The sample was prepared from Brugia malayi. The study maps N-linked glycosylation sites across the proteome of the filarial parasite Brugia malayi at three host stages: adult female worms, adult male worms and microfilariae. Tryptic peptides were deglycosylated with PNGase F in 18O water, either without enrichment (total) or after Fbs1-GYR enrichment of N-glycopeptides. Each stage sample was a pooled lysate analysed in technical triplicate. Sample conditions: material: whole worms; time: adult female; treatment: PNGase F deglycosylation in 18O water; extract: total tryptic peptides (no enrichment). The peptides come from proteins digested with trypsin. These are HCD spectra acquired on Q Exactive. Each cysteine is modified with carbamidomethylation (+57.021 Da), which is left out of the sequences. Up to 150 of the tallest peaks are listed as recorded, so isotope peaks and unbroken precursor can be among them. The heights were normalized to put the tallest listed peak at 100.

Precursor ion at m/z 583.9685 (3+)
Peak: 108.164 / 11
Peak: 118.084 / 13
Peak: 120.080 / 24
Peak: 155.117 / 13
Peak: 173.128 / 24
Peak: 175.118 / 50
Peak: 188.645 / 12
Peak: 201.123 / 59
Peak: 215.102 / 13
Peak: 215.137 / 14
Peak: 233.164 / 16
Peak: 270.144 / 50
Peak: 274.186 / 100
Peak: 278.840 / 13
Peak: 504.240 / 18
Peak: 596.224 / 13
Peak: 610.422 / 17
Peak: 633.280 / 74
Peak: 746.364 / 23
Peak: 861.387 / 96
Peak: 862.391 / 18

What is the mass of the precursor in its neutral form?
It comes to 1748.884 Da, via (m/z − 1.00728) × 3.

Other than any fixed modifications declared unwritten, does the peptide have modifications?
Nope.

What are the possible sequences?
ISSIFDLLDLEDDVR (almost certain)

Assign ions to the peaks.
120.080: immonium F, 173.128: a2, 175.118: y1, 201.123: b2, 215.102: internal-DV, 270.144: b3-H2O, 274.186: y2, 504.240: y4, 633.280: y5, 746.364: y6, 861.387: y7, 862.391: y7 isotope

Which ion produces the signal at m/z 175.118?
Ion y1 is the peak at m/z 175.118: the last residue (R), charge 1+.

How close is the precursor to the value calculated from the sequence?
Against the calculated m/z of 583.9684, the error is +0.2 ppm.